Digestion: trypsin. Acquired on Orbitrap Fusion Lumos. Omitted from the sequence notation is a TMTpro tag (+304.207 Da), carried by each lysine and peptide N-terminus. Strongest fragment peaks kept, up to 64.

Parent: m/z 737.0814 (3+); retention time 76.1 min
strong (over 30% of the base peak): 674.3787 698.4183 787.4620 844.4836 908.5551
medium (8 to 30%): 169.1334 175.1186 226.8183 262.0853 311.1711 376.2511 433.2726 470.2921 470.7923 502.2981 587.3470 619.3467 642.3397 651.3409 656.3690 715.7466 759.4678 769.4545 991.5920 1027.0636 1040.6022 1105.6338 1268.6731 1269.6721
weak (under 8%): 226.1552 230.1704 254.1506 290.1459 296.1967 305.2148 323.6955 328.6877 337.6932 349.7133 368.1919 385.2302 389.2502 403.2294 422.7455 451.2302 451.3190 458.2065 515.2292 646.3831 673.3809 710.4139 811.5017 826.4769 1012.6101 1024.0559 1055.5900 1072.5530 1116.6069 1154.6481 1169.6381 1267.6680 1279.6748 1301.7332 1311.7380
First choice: AGPGSLGPVNM(ox)PIPVVIDR (confidence 0.99)
PTMs: oxidation on M11; Monoisotopic mass: 2208.2261 Da; Error: -1.7 ppm; Explained intensity: 73%; Cleavages seen: 15 of 18; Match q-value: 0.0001
Annotated peaks: y1 at 175.1186, int(GPV) at 254.1506, int(NM(ox)) at 262.0853, y2 at 290.1459, int(PVV) at 296.1967, cleaved tag at 305.2148, int(PVN) at 311.1711, y6 2+ at 349.7133, int(GPVN) at 368.1919, b1 at 376.2511, y3 at 403.2294, b2 at 433.2726, int(PVNM(ox)) at 458.2065, y4 at 502.2981, b4 at 587.3470, a5 at 646.3831, b5-H2O at 656.3690, b5 at 674.3787, y6 at 698.4183, p-CH4SO 3+ at 715.7466, a6 at 759.4678, b6-H2O at 769.4545, b6 at 787.4620, y7 at 811.5017, b7-H2O at 826.4769, b7 at 844.4836, y8 at 908.5551, y9-CH4SO at 991.5920, a9 at 1012.6101, b9 at 1040.6022, y9 at 1055.5900, y10-CH4SO at 1105.6338, b10 at 1154.6481, y10 at 1169.6381